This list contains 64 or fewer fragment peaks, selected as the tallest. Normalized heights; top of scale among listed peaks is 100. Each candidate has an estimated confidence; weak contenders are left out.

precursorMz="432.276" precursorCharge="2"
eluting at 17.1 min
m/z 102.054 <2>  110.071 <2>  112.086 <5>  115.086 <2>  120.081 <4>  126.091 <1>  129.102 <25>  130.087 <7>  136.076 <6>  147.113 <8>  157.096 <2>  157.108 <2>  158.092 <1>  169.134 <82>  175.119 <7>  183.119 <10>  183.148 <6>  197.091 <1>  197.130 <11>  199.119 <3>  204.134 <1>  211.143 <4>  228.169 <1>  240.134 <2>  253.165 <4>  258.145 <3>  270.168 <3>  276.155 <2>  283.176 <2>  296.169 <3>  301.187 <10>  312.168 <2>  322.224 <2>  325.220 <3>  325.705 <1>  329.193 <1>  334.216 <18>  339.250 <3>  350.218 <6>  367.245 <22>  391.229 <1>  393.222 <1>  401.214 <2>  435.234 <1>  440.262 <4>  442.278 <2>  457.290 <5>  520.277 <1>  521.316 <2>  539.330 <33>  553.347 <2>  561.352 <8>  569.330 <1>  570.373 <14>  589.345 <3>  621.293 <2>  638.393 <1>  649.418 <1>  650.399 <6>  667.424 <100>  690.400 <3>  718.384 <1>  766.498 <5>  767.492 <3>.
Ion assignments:
147.11 → y1
204.13 → y2
301.19 → y3
457.29 → y4
570.37 → y5
667.42 → y6
334.22 → y6^2
766.50 → y7
197.13 → b2
129.10 → y1-18
130.09 → y1-17
283.18 → y3-18
440.26 → y4-17
553.35 → y5-17
650.40 → y6-17
325.71 → y6-17^2
350.22 → b7-18^2
169.13 → a2
183.15 → internal-PL-28
211.14 → internal-PL
367.25 → internal-PLR
521.32 → internal-PLRPG
112.09 → imm. R-17
Possible sequences:
1) PVPLRPGK (confidence 0.99)
PTMs: none | Precursor neutral mass: 862.537 Da | Residues whose order the peaks leave open: none

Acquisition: Recorded for this sample: run type: standard. For these spectra the fragmentation method was HCD. The sample consists of synthetic peptides.